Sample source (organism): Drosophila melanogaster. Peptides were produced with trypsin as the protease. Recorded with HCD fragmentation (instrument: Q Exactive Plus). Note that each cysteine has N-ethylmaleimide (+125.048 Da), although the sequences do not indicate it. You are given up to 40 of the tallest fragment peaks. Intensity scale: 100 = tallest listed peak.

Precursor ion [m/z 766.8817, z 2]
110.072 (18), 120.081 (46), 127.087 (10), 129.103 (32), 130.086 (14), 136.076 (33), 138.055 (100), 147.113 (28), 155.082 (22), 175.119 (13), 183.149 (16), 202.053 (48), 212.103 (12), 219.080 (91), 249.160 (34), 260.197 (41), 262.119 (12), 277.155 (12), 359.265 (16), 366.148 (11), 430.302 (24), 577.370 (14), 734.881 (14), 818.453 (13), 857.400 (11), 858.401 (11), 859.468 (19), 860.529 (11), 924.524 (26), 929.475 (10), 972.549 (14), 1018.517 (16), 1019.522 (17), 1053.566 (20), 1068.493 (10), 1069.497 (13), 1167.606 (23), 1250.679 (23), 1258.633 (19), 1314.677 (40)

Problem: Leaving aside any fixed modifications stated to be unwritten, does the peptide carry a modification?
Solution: Yes, this peptide has oxidation on M2 and oxidation on M7.

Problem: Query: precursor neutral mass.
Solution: 1531.749 Da, calculated as (m/z − 1.00728) × 2.

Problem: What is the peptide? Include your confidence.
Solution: AM[Oxidation]FNESM[Oxidation]LFAVLK
Conf.: 99%

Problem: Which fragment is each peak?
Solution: 219.080 b2, 120.081 imm F, 260.197 y2, 1314.677 y11, 129.103 y1-H2O, 147.113 y1, 924.524 y8, 430.302 y4, 1167.606 y10, 1250.679 y11-CH4SO, 155.082 b2-CH4SO, 1053.566 y9, 359.265 y3, 130.086 y1-NH3, 577.370 y5, 734.881 parent-CH4SO++, 262.119 internal FN, 366.148 b3, 860.529 y8-CH4SO

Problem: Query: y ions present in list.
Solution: y1, y2, y3, y4, y5, y8, y9, y10 and y11.